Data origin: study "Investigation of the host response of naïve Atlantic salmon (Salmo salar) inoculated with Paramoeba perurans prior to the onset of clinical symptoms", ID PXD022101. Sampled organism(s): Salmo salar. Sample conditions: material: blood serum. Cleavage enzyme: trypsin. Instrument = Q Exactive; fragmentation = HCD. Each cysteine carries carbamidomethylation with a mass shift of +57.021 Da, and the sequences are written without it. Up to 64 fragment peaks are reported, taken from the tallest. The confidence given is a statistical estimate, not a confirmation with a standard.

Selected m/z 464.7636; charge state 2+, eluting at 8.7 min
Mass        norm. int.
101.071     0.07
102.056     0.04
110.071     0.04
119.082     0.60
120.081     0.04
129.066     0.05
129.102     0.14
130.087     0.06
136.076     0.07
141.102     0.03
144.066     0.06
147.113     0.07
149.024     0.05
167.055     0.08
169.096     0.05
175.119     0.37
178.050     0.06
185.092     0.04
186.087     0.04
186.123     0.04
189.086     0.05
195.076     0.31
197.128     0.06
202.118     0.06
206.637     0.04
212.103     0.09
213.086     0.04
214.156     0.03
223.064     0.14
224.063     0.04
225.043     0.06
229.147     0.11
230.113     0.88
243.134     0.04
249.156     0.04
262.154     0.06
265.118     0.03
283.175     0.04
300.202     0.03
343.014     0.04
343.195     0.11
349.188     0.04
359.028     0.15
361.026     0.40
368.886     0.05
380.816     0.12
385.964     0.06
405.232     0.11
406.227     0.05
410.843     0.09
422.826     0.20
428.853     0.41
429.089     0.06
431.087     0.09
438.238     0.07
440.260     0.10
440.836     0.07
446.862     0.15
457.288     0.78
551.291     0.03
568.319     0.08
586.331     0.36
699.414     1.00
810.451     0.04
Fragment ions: 175.119 is y1, 457.288 is y4, 229.147 is y4 2+, 586.331 is y5, 699.414 is y6, 230.113 is b2, 343.195 is b3, 440.260 is y4-NH3, 568.319 is y5-H2O, 810.451 is y7-NH3, 405.232 is y7-H2O 2+, 212.103 is b2-H2O, 213.086 is b2-NH3, 202.118 is a2, 186.123 is internal GK, 243.134 is internal LE, 283.175 is internal GKP, 101.071 is imm. Q, 102.056 is imm. E
Top hit: TQLEGKPR - 0.95
Molecular formula: C39H69N13O13
Theoretical neutral mass: 927.5138 Da
Protein: non-specific serine/threonine protein kinase (LOC106571171, A0A1S3M839)
Location: 1493-1500
Order not shown by the fragments: T1-Q2, G5-P7